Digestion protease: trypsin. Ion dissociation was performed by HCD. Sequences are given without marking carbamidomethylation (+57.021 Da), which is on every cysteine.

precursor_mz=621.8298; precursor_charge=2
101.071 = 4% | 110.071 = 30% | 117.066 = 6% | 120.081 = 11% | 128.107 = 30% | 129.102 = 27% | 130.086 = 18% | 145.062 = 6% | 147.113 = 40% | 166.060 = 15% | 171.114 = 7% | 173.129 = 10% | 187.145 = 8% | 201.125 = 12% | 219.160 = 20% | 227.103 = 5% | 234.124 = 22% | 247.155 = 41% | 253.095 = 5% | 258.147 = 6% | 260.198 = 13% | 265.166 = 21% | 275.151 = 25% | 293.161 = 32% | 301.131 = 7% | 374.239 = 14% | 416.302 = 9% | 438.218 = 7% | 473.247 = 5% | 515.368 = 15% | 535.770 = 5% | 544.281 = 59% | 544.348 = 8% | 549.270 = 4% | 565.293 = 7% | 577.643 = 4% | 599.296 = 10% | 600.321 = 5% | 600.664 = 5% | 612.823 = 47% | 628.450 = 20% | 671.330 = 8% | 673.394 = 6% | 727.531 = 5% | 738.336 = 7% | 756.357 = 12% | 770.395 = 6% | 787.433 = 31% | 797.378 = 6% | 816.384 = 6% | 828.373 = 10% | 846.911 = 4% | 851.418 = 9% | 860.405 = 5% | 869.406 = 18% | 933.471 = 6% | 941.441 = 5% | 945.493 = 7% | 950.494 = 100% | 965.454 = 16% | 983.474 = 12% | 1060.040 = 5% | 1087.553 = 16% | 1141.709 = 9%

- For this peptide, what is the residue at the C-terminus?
  Lysine (K).

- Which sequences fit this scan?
  [Acetyl]-LHYNEGLNIK
Posterior probability: 99%

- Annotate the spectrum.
  y8 (950.494); y9 2+ (544.281); parent-H2O 2+ (612.823); y1 (147.113); b2 (293.161); y7 (787.433); a1 (128.107); immonium H (110.071); y1-H2O (129.102); b2-H2O (275.151); a2 (265.166); y1-NH3 (130.086); b7 (869.406); y9 (1087.553); b8-H2O (965.454); y3 (374.239); y2 (260.198); b7-H2O (851.418); y5 (544.348); int GL (171.114); b3-H2O (438.218); int HY (301.131); y6 (673.394); y7-NH3 (770.395); y8-NH3 (933.471); y9-NH3 2+ (535.770)

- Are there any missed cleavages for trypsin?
  No, none.

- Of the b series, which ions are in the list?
  b2 and b7.

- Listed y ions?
  y1, y2, y3, y5, y6, y7, y8 and y9.

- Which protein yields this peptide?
  Protein phosphatase inhibitor 2 family member B (PPP1R2B, Q6NXS1), residues 146 to 155 (not unique: other genes encoding it, 2).